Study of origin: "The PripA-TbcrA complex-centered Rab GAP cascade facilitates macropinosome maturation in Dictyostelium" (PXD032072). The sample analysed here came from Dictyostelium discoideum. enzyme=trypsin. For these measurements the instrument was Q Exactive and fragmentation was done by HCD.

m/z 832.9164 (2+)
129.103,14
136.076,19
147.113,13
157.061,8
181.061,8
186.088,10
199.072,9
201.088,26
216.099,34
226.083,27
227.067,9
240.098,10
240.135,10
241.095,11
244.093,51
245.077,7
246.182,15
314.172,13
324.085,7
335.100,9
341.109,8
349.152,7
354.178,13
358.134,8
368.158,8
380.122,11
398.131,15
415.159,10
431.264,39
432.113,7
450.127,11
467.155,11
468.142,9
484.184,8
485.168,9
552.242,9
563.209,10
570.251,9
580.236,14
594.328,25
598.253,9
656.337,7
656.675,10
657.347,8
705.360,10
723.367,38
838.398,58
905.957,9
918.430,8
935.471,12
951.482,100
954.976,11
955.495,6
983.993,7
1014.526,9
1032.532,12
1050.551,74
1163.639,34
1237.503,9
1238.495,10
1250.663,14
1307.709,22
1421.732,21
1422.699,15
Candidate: NENGSLVLDEYGQVK - very strong, 99%
Formula: C71H113N19O27; Monoisotopic mass: 1663.8053 Da; From protein: Major vault protein alpha (mvpA, P34118); Protein's organism: Dictyostelium discoideum; Stretches of unproven order: N1-E2, G12-Q13
Fragment annotation:
129.103,14 (y1-H2O+)
136.076,19 (Y immonium)
147.113,13 (y1+)
157.061,8 (?)
181.061,8 (?)
186.088,10 (internal-GQ)
199.072,9 (?)
201.088,26 (?)
216.099,34 (a2+)
226.083,27 (b2-H2O+)
227.067,9 (b2-NH3+)
240.098,10 (?)
240.135,10 (?)
241.095,11 (?)
244.093,51 (b2+)
245.077,7 (internal-DE)
246.182,15 (y2+)
314.172,13 (?)
324.085,7 (?)
335.100,9 (?)
341.109,8 (b3-NH3+)
349.152,7 (internal-YGQ)
354.178,13 (?)
358.134,8 (b3+)
368.158,8 (?)
380.122,11 (?)
398.131,15 (b4-NH3+)
415.159,10 (b4+)
431.264,39 (y4+)
432.113,7 (?)
450.127,11 (?)
467.155,11 (?)
468.142,9 (?)
484.184,8 (b5-H2O+)
485.168,9 (b5-NH3+)
552.242,9 (?)
563.209,10 (?)
570.251,9 (?)
580.236,14 (?)
594.328,25 (y5+)
598.253,9 (b6-NH3+)
656.337,7 (?)
656.675,10 (?)
657.347,8 (?)
705.360,10 (y6-H2O+)
723.367,38 (y6+)
838.398,58 (y7+)
905.957,9 (?)
918.430,8 (?)
935.471,12 (?)
951.482,100 (y8+)
954.976,11 (?)
955.495,6 (?)
983.993,7 (?)
1014.526,9 (?)
1032.532,12 (y9-H2O+)
1050.551,74 (y9+)
1163.639,34 (y10+)
1237.503,9 (?)
1238.495,10 (?)
1250.663,14 (y11+)
1307.709,22 (?)
1421.732,21 (y13+)
1422.699,15 (?)